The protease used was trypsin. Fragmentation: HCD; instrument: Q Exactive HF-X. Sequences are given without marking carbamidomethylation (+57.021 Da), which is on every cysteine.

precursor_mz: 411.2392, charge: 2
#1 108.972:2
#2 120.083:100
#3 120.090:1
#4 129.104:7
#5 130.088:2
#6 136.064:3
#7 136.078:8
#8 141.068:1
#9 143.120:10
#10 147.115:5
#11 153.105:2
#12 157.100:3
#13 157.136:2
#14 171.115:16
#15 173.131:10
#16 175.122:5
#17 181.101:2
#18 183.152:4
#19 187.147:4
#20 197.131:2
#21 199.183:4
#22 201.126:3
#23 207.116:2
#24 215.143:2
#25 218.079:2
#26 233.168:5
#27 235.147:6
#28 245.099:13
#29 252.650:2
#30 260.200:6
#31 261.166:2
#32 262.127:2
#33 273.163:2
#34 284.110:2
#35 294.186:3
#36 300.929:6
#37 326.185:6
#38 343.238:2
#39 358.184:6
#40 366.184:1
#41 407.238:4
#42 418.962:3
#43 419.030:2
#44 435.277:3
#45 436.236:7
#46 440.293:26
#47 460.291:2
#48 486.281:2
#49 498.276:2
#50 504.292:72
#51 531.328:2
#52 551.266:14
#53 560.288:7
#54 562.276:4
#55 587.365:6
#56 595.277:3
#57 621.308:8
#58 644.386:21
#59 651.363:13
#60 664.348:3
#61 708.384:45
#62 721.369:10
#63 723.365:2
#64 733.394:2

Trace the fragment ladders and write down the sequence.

The neutral mass of the precursor (m/z 411.2392, 2+) is 820.464 Da.

Here is the y series, read from the C-terminus and starting from water plus a proton (19.018):
y1 147.115: +128.097 = K
y2 260.200: +113.085 = L/I
y3 407.238: +147.038 = M(+15.99)
y4 504.292: +97.054 = P
y5 651.363: +147.071 = F
y6 708.384: +57.021 = G
MH+ minus the last y ion: 113.09 = L/I

b series, N-terminal end first, starting from the mass of a proton (1.007):
b2 171.115: +170.108 = perhaps A + V, or G + L/I (order unknown)
b ion 562.276: +391.161 = an open gap
Interval from the last b ion to the full peptide (MH+ less H2O): 241.18 = perhaps K + L/I (order unknown)

Matched peptide: LGFPM(ox)LK. Calculated mass: 820.452 Da. Telling L from I takes more than these masses.

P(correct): 0.99
Explained peaks: 120.08 [imm F], 129.10 [y1-H2O], 130.09 [y1-NH3], 143.12 [a2], 147.12 [y1], 153.11 [b2-H2O], 171.12 [b2], 245.10 [internal PM(ox)], 252.65 [y4(2+)], 260.20 [y2], 294.19 [y5-CH4SO(2+)], 326.19 [y5(2+)], 343.24 [y3-CH4SO], 358.18 [internal PM(ox)L], 407.24 [y3], 440.29 [y4-CH4SO], 486.28 [y4-H2O], 498.28 [b5-CH4SO], 504.29 [y4], 562.28 [b5], 587.37 [y5-CH4SO], 644.39 [y6-CH4SO], 651.36 [y5], 708.38 [y6]